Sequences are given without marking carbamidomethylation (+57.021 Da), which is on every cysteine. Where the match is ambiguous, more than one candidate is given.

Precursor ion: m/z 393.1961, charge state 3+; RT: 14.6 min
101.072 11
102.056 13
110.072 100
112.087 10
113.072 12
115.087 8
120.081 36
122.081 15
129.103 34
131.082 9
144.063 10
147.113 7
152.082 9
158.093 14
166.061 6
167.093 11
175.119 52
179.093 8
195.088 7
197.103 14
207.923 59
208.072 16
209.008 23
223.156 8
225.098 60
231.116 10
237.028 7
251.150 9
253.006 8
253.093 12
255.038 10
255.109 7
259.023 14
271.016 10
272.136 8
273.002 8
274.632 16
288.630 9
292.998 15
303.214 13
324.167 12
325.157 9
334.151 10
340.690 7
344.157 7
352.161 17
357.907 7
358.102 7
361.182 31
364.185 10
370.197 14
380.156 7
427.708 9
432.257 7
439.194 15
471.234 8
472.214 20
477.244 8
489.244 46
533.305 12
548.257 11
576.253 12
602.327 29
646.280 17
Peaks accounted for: y1 = 175.119; y3 = 361.182; y4 = 489.244; y5 = 602.327; y6^2 = 370.197; y7^2 = 427.708; y8^2 = 477.244; y9^3 = 364.185; b2 = 225.098; b3 = 324.167; b4 = 439.194; b5 = 576.253; b5^2 = 288.630; y1-NH3 = 158.093; y3-NH3 = 344.157; y4-H2O = 471.234; y4-NH3 = 472.214; a2 = 197.103; a5 = 548.257; HL-CO internal = 223.156; HL internal = 251.150; DH internal = 253.093; HVD internal = 352.161; immonium Q = 101.072; immonium E = 102.056; immonium H = 110.072; immonium R-NH3 = 112.087
Matches:
#1 SHVDHLQGER, very high
Modifications: none
Elemental formula: C48H76N18O17
Mass error: +2.4 ppm
Matched intensity: 54%
Order not shown by the fragments: G8-E9

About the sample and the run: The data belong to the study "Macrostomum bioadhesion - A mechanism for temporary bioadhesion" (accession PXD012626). The sample originates from Macrostomum lignano. Conditions of this sample: strain: DV1. The enzyme used for digestion was trypsin. Run on Q Exactive, fragmented with HCD.